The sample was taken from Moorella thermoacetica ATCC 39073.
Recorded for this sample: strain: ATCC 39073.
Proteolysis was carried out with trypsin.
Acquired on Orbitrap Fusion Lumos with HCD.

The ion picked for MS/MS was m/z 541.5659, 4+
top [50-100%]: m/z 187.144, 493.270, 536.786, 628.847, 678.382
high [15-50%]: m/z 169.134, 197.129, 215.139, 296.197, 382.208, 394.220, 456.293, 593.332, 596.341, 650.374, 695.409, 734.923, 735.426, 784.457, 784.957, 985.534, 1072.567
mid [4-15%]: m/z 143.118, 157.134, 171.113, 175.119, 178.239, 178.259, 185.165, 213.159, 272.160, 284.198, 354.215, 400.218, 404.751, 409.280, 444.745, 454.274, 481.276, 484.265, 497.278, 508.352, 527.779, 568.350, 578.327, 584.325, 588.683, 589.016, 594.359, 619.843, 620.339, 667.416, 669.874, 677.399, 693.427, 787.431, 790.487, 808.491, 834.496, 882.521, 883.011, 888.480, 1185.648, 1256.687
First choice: TLGGAPVVIVALSPTHGHPALR (99%)
PTMs: none | Calculated mass: 2162.2324 Da | Explained intensity: 90% | Bond coverage: 15 of 21 | Organism: Moorella thermoacetica | Neutral mass: 2162.234 Da | Stretches of unproven order: T1-L2, G4-A5, P6-V7, G17-H18, P19-L21
Fragment ions: a_2 at 187.144, y_12++ at 628.847, y_13++ at 678.382, y_10++ at 536.786, y_9++ at 493.270, y_11++ at 593.332, y_9 at 985.534, y_14++ 13C at 735.426, b_8 at 695.409, y_14++ at 734.923, y_6 at 650.374, y_4 at 456.293, y_15++ 13C at 784.957, y_15++ at 784.457, int. PVV at 296.197, b_7 at 596.341, y_10 at 1072.567, b_2 at 215.139, b_5-H2O at 382.208, b_2-H2O at 197.129, y_7++ at 394.220, int. VI-CO at 185.165, y_7 at 787.431, b_5 at 400.218, b_9 at 808.491, y_17+++ 13C at 589.016, int. VI at 213.159, b_8-H2O at 677.399, int. PVVI at 409.280, int. IVA at 284.198, y_8++ at 444.745, y_1 at 175.119, b_7-H2O at 578.327, y_11-H2O++ at 584.325, y_8 at 888.480, int. LG at 171.113, y_12-NH3++ at 620.339, y_17+++ at 588.683, y_17++ at 882.521, y_12 at 1256.687, a_7 at 568.350, int. LG-CO at 143.118, y_12-H2O++ at 619.843, y_11 at 1185.648, y_10-H2O++ at 527.779, a_8 at 667.416, b_3 at 272.160, y_9-H2O++ at 484.265, y_13-NH3++ at 669.874, int. PVVIV at 508.352, b_9-H2O at 790.487